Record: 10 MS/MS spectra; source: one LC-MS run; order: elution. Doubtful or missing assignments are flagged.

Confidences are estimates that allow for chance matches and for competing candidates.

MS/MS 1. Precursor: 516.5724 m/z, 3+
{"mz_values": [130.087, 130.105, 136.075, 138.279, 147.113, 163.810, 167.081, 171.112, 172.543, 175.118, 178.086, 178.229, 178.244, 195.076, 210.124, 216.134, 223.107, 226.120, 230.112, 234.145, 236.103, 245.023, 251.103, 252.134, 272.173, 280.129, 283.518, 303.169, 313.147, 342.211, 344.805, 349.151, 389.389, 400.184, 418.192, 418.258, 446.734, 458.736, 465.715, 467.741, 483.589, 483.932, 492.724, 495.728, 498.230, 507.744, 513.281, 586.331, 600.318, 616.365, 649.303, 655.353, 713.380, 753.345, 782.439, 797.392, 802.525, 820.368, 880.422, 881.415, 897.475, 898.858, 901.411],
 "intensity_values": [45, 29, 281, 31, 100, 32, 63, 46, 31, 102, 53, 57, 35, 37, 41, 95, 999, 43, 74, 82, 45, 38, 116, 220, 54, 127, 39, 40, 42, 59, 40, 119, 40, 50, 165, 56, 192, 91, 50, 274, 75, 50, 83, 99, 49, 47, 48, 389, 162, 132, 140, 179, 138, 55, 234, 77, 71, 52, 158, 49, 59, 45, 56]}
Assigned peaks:
| m/z | ion |
|---|---|
| 147.113 | y(1) |
| 234.145 | y(2) |
| 418.258 | y(4) |
| 616.365 | y(6) |
| 880.422 | y(8) |
| 498.230 | y(9) 2+ |
| 649.303 | y(12) 2+ |
| 251.103 | b(2) |
| 130.087 | y(1)-NH3 |
| 216.134 | y(2)-H2O |
| 782.439 | y(8)-H3PO4 |
| 897.475 | y(9)-H3PO4 |
| 513.281 | y(10)-H3PO4 2+ |
| 600.318 | y(12)-H3PO4 2+ |
| 223.107 | a(2) |
| 418.192 | internal SSKD |
| 136.075 | immonium Y |
Possible peptides:
  SYSSKDPS[Phospho]PTLASK, probability 99%

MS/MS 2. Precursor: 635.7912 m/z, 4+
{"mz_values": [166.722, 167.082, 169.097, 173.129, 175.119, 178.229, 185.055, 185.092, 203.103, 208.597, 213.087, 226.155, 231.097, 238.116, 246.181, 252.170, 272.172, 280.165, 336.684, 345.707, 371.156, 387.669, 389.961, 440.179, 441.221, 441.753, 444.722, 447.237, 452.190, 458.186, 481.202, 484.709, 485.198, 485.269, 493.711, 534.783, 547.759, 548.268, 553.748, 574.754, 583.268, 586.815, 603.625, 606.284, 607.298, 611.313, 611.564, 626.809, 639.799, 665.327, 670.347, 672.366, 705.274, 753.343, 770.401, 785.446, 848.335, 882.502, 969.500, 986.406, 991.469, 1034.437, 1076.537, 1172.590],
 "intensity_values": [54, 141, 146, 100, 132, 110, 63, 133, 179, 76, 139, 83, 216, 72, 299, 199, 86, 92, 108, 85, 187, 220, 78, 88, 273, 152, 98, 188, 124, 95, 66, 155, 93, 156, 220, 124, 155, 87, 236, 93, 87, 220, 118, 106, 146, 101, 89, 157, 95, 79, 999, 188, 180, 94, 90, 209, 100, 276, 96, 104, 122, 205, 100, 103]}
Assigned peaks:
| m/z | ion |
|---|---|
| 246.181 | y(2) |
| 785.446 | y(7) |
| 882.502 | y(8) |
| 441.753 | y(8) 2+ |
| 485.269 | y(9) 2+ |
| 670.347 | y(13) 2+ |
| 447.237 | y(13) 3+ |
| 770.401 | y(15) 2+ |
| 441.221 | b(4)-H3PO4 |
| 705.274 | b(6)-H3PO4 |
| 452.190 | b(8)-H3PO4 2+ |
| 371.156 | internal PASD |
| 458.186 | internal PASDS |
Possible peptides:
  RSS[Phospho]QPS[Phospho]PTTVPASDSPPAKQDVK, probability 45%
  RS[Phospho]SQPS[Phospho]PTTVPASDSPPAKQDVK, probability 40%

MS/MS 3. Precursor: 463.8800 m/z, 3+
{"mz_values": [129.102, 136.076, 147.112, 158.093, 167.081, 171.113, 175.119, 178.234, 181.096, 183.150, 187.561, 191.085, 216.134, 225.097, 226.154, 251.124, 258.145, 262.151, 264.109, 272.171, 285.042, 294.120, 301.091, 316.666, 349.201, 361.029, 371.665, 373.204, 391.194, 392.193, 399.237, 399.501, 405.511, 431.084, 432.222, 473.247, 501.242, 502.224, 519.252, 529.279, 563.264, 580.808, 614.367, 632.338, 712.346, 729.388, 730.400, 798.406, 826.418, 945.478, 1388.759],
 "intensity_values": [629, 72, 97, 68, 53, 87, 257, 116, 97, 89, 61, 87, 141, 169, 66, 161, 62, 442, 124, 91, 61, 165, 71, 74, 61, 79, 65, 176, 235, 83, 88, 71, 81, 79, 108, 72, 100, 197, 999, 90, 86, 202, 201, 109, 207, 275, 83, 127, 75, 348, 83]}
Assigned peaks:
| m/z | ion |
|---|---|
| 175.119 | y(1) |
| 262.151 | y(2) |
| 391.194 | y(3) |
| 519.252 | y(4) |
| 632.338 | y(5) |
| 729.388 | y(6) |
| 158.093 | y(1)-NH3 |
| 501.242 | y(4)-H2O |
| 502.224 | y(4)-NH3 |
| 251.124 | y(4)-H2O 2+ |
| 798.406 | y(7)-H3PO4 |
| 945.478 | y(8)-H3PO4 |
| 473.247 | y(8)-H3PO4 2+ |
| 580.808 | y(10)-H3PO4 2+ |
| 563.264 | b(5)-H3PO4 |
| 191.085 | a(2) |
| 216.134 | internal SK |
Possible peptides:
  MSKFS[Phospho]PIQESR, probability 98%

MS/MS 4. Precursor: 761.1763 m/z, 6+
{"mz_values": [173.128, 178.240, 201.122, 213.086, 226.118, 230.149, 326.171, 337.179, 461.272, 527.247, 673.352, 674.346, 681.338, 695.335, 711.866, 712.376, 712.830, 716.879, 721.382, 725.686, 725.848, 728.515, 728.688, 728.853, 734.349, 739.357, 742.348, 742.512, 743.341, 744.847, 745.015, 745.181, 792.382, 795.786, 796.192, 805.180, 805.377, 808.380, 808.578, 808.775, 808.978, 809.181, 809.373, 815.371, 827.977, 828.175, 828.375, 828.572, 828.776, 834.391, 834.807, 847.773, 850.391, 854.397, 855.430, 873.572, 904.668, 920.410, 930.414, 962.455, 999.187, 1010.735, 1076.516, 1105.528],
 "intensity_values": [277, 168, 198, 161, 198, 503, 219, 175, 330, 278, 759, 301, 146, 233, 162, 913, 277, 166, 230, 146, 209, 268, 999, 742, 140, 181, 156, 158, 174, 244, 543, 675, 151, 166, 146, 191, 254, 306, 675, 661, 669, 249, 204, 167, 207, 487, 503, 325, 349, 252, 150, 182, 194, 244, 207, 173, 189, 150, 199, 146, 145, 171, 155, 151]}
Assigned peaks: none
Possible peptides: no confident match

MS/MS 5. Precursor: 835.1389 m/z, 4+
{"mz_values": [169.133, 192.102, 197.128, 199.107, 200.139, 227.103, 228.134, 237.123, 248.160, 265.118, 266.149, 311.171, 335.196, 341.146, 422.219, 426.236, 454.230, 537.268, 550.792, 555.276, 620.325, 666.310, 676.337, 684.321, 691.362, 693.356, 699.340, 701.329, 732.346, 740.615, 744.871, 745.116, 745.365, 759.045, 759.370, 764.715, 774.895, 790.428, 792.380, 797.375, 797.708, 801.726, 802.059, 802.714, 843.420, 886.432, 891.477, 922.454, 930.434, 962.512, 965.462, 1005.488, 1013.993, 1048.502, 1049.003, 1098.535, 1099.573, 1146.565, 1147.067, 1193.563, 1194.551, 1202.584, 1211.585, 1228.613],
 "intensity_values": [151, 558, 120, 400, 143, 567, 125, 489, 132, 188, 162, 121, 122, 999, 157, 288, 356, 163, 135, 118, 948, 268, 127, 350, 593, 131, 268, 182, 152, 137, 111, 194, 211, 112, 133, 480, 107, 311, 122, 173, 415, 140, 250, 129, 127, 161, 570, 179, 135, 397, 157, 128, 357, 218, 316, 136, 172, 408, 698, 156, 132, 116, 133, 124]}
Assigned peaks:
| m/z | ion |
|---|---|
| 248.160 | y(2) |
| 335.196 | y(3) |
| 422.219 | y(4) |
| 620.325 | y(6) |
| 691.362 | y(7) |
| 790.428 | y(8) |
| 891.477 | y(9) |
| 962.512 | y(10) |
| 1099.573 | y(11) |
| 1228.613 | y(12) |
| 886.432 | y(17) 2+ |
| 965.462 | y(19) 2+ |
| 1013.993 | y(20) 2+ |
| 676.337 | y(20) 3+ |
| 797.375 | y(23) 3+ |
| 265.118 | b(2) |
| 1211.585 | y(12)-NH3 |
| 1005.488 | y(20)-NH3 2+ |
| 1048.502 | y(21)-H3PO4 2+ |
| 1146.565 | y(23)-H3PO4 2+ |
| 237.123 | a(2) |
| 341.146 | internal PEN |
| 454.230 | internal PENL |
| 555.276 | internal PENLT |
| 684.321 | internal PENLTE |
| 797.708 | y(23) 3+ isotope |
| 1049.003 | y(21)-H3PO4 2+ isotope |
| 1147.067 | y(23)-H3PO4 2+ isotope |
Possible peptides:
  YTPENLTEPVS[Phospho]PSASHYGVEHATVAPTSSTK, probability 98%

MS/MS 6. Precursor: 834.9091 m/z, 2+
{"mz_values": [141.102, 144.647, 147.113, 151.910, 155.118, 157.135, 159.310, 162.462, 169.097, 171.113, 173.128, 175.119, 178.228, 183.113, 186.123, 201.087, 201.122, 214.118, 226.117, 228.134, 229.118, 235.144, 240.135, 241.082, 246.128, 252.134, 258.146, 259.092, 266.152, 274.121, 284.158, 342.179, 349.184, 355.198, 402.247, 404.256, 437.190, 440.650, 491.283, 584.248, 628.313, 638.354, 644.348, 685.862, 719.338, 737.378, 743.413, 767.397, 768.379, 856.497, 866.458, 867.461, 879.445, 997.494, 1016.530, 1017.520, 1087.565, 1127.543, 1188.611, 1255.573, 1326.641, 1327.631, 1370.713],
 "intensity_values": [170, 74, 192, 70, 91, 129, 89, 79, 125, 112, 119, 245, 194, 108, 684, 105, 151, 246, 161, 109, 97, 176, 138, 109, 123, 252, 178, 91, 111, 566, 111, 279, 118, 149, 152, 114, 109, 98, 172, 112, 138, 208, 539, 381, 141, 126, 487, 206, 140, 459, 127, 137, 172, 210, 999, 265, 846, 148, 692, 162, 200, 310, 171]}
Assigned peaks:
| m/z | ion |
|---|---|
| 175.119 | y(1) |
| 402.247 | y(3) |
| 644.348 | y(5) |
| 743.413 | y(6) |
| 856.497 | y(7) |
| 1016.530 | y(8) |
| 1087.565 | y(9) |
| 1188.611 | y(10) |
| 201.122 | b(2) |
| 1370.713 | y(12)-H3PO4 |
| 685.862 | y(12)-H3PO4 2+ |
| 183.113 | b(2)-H2O |
| 173.128 | a(2) |
Possible peptides:
  VTS[Phospho]LTAC[Carbamidomethyl]LVNQNLR, probability 98%
Likely also present: NVQAEEMVEFSSGLK, charge 2, m/z 834.40; its peaks: y(1) 147.113, b(2) 214.118, b(3) 342.179, y(5) 491.283, y(6) 638.354, y(7) 767.397, y(8) 866.458, y(9) 997.494

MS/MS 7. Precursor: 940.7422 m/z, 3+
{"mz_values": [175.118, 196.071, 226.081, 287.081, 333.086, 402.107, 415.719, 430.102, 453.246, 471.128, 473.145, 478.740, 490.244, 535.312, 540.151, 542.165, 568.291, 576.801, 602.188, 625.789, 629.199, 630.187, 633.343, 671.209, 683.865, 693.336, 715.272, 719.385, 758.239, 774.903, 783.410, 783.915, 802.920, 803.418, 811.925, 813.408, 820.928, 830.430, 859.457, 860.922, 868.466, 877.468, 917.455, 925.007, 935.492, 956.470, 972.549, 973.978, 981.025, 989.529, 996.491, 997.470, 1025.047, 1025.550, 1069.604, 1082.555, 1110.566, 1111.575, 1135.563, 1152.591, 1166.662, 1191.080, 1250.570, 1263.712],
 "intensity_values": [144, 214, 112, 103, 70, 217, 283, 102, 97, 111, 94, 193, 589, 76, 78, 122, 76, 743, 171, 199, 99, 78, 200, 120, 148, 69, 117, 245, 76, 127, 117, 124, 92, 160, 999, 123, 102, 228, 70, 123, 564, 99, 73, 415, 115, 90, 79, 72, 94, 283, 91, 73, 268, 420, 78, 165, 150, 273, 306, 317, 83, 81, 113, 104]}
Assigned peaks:
| m/z | ion |
|---|---|
| 175.118 | y(1) |
| 490.244 | y(4) |
| 830.430 | y(7) |
| 415.719 | y(7) 2+ |
| 1250.570 | y(11) |
| 625.789 | y(11) 2+ |
| 917.455 | y(17) 2+ |
| 813.408 | y(7)-NH3 |
| 956.470 | y(9)-H3PO4 |
| 478.740 | y(9)-H3PO4 2+ |
| 1152.591 | y(11)-H3PO4 |
| 576.801 | y(11)-H3PO4 2+ |
| 633.343 | y(12)-H3PO4 2+ |
| 683.865 | y(13)-H3PO4 2+ |
| 719.385 | y(14)-H3PO4 2+ |
| 783.410 | y(15)-H3PO4 2+ |
| 811.925 | y(16)-H3PO4 2+ |
| 868.466 | y(17)-H3PO4 2+ |
| 925.007 | y(18)-H3PO4 2+ |
| 989.529 | y(19)-H3PO4 2+ |
| 1025.047 | y(20)-H3PO4 2+ |
| 1082.555 | y(21)-H3PO4 2+ |
| 1191.080 | y(23)-H3PO4 2+ |
| 333.086 | internal C[Carbamidomethyl]GD |
| 783.915 | y(15)-H3PO4 2+ isotope |
| 1025.550 | y(20)-H3PO4 2+ isotope |
Possible peptides:
  SSS[Phospho]C[Carbamidomethyl]GDAELLGQATLPVGS[Phospho]PSRPMSR, probability 35%
  S[Phospho]SSC[Carbamidomethyl]GDAELLGQATLPVGS[Phospho]PSRPMSR, probability 30%
  SS[Phospho]SC[Carbamidomethyl]GDAELLGQATLPVGS[Phospho]PSRPMSR, probability 30%

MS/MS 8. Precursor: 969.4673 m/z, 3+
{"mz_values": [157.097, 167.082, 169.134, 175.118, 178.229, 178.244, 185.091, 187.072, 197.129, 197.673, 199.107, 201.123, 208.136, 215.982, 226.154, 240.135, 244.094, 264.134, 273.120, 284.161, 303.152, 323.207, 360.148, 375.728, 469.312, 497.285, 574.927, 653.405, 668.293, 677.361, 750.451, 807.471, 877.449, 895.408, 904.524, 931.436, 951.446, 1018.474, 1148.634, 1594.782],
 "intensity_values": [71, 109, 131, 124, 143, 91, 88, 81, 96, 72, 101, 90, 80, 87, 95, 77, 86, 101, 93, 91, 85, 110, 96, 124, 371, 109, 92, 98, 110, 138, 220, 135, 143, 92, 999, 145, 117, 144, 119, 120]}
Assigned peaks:
| m/z | ion |
|---|---|
| 469.312 | y(4) |
| 750.451 | y(7) |
| 375.728 | y(7) 2+ |
| 807.471 | y(8) |
| 904.524 | y(9) |
| 244.094 | b(2) |
| 1018.474 | b(9)-H3PO4 |
| 157.097 | internal PS-CO |
| 167.082 | internal PS-H2O |
| 169.134 | internal PV-CO |
| 185.091 | internal PS |
| 197.129 | internal PV |
| 226.154 | internal PK |
| 284.161 | internal PVS |
| 323.207 | internal PPK |
Possible peptides:
  NESKETLFS[Phospho]PVSTEEMLPGPPSPPKK, probability 35%
  NES[Phospho]KETLFSPVSTEEMLPGPPSPPKK, probability 25%
  NESKET[Phospho]LFSPVSTEEMLPGPPSPPKK, probability 20%
  NESKETLFSPVS[Phospho]TEEMLPGPPSPPKK, probability 5%

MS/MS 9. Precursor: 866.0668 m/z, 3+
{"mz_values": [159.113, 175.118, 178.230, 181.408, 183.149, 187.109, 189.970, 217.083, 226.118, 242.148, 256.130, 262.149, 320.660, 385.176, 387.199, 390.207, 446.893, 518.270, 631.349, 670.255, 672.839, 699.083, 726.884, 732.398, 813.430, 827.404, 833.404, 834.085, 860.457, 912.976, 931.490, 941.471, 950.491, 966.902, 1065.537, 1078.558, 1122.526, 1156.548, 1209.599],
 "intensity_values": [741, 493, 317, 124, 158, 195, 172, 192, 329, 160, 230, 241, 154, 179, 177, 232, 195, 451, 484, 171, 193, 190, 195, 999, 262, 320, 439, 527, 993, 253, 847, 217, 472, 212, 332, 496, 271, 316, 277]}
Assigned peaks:
| m/z | ion |
|---|---|
| 175.118 | y(1) |
| 262.149 | y(2) |
| 390.207 | y(3) |
| 518.270 | y(4) |
| 631.349 | y(5) |
| 732.398 | y(6) |
| 860.457 | y(7) |
| 931.490 | y(8) |
| 1078.558 | y(9) |
| 1209.599 | y(10) |
| 187.109 | b(2) |
| 941.471 | y(15)-NH3 2+ |
| 1156.548 | y(19)-H3PO4 2+ |
| 256.130 | b(3)-H3PO4 |
| 159.113 | a(2) |
| 833.404 | p-H3PO4 3+ |
| 242.148 | internal LQ |
Possible peptides:
  SVS[Phospho]DNDIRKYEMFAQTLQQSR, probability 90%
  S[Phospho]VSDNDIRKYEMFAQTLQQSR, probability 5%

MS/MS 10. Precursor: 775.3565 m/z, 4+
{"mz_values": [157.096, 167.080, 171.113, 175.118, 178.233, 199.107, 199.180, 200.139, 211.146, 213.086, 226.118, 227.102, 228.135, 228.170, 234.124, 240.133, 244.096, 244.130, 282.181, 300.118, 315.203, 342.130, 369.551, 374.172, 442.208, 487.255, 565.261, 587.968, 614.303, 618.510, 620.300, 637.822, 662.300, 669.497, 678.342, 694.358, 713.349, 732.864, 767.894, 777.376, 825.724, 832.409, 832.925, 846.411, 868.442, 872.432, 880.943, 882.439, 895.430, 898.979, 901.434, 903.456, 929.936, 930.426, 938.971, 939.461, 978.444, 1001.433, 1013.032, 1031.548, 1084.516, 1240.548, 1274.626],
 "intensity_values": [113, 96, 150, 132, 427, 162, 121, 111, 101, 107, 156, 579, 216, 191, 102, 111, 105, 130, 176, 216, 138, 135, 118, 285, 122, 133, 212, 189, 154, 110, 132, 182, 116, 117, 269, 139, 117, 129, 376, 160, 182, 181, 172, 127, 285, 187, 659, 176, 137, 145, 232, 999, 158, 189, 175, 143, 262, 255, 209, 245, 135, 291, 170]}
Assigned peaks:
| m/z | ion |
|---|---|
| 1001.433 | y(8) |
| 565.261 | y(9) 2+ |
| 929.936 | y(15) 2+ |
| 620.300 | y(15) 3+ |
| 228.170 | b(2) |
| 315.203 | b(3) |
| 614.303 | b(6) |
| 777.376 | b(7) |
| 978.444 | b(9) |
| 1240.548 | b(11) |
| 244.130 | y(2)-H2O |
| 678.342 | y(6)-H3PO4 |
| 903.456 | y(8)-H3PO4 |
| 1031.548 | y(9)-H3PO4 |
| 1274.626 | y(11)-H3PO4 |
| 637.822 | y(11)-H3PO4 2+ |
| 694.358 | y(12)-H3PO4 2+ |
| 767.894 | y(13)-H3PO4 2+ |
| 832.409 | y(14)-H3PO4 2+ |
| 880.943 | y(15)-H3PO4 2+ |
| 211.146 | b(2)-NH3 |
| 846.411 | b(8)-H2O |
| 199.107 | internal PE-CO |
| 200.139 | internal LN-CO |
| 213.086 | internal DP |
| 226.118 | internal PQ |
| 227.102 | internal PE |
| 228.135 | internal LN |
| 300.118 | internal PSD |
| 342.130 | internal DPE |
| 374.172 | internal PEF |
| 487.255 | internal PEFL |
Possible peptides:
  VKSPSDYSNFDPEFLNEKPQLS[Phospho]FSDK, probability 50%
  VKSPSDYSNFDPEFLNEKPQLSFS[Phospho]DK, probability 45%

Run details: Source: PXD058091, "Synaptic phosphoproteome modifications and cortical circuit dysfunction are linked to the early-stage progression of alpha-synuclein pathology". The sample was sourced from Mus musculus. Recorded for this sample: strain: C57; material: sensorimotor cortex homogenate; treatment: alpha-synuclein preformed fibrils; time: 3 months post-injection; extract: phosphopeptide enrichment (PolyMAC). The digestion used trypsin. Acquisition details: instrument Orbitrap Fusion Lumos, fragmentation HCD.